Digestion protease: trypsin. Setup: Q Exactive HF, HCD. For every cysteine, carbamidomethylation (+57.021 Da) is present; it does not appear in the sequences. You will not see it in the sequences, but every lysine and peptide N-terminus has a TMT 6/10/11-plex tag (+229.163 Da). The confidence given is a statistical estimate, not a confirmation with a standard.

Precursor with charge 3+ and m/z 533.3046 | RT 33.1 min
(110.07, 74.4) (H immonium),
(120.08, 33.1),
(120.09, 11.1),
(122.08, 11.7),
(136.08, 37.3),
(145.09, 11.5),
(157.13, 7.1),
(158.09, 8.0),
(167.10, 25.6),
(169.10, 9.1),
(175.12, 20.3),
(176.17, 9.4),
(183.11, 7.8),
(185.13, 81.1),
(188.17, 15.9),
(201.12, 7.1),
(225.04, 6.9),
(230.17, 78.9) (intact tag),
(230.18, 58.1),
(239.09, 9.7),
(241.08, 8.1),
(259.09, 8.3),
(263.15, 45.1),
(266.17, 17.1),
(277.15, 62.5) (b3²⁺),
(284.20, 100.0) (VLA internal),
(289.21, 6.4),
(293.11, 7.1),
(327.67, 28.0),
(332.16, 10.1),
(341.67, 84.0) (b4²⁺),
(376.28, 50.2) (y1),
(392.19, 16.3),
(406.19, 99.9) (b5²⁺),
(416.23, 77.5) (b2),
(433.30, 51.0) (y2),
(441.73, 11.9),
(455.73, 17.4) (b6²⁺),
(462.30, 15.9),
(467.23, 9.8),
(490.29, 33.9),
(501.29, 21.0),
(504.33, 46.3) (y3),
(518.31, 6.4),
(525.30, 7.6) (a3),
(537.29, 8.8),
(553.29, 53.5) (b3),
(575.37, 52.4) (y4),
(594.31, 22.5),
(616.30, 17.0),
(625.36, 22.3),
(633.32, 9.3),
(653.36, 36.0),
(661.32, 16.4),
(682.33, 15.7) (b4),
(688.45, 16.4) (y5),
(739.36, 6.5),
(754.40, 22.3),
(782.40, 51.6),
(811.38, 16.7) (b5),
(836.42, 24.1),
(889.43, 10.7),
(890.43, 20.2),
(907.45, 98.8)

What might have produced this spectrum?
AN[+0.9840]HEEVLAAGK [98%]

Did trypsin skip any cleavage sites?
None were missed.

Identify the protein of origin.
Purine nucleoside phosphorylase (PNP, P00491), residues 255 to 265.